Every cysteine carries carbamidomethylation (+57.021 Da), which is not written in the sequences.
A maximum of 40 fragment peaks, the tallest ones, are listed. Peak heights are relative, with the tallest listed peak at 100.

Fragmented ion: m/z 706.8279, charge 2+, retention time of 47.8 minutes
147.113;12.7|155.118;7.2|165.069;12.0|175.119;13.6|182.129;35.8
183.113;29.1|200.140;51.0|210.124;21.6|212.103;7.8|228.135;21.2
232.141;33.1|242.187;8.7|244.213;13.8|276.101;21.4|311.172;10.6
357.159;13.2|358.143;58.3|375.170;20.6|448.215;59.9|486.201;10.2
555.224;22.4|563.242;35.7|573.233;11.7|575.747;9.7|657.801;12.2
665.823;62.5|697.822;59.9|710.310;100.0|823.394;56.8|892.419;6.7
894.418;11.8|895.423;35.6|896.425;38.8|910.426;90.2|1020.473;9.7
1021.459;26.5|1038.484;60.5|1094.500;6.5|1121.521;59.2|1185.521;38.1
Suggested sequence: QVM(ox)QSIFDSEGR
Match confidence: 99%
Modified residues: oxidation on M3
Formula: C58H93N17O22S
Calculated mass: 1411.6402 Da
Mass error: +0.8 ppm
Bonds covered: 9 of 11
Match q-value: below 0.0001
Source protein: Uncharacterized protein (EHI_035980, C4M7F7)
Residues: 332-343
Protein's organism: Entamoeba histolytica
Precursor neutral mass: 1411.641 Da
Annotation:
mz,ion
175.119,y1
200.140,a2
210.124,b2-18
228.135,b2
232.141,y2
276.101,internal M(ox)Q
311.172,b3-64
357.159,b3-18
358.143,b3-17
375.170,b3
448.215,y4
486.201,b4-17
563.242,y5
573.233,b5-17
697.822,p-18^2
710.310,y6
823.394,y7
892.419,y8-18
910.426,y8
1020.473,y9-18
1021.459,y9-17
1038.484,y9
1121.521,y10-64
1185.521,y10

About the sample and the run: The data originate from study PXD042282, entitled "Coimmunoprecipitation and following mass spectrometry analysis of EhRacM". The sample comes from Entamoeba histolytica HM-1:IMSS. Sample details: strain: HM-1:IMSS; material: trophozoites; genotype: HA-EhRacM overexpression; treatment: DSP crosslinking; medium: BIS medium; extract: anti-HA co-immunoprecipitation eluate. Digestion of the proteins employed trypsin. MS used: Orbitrap Fusion Lumos.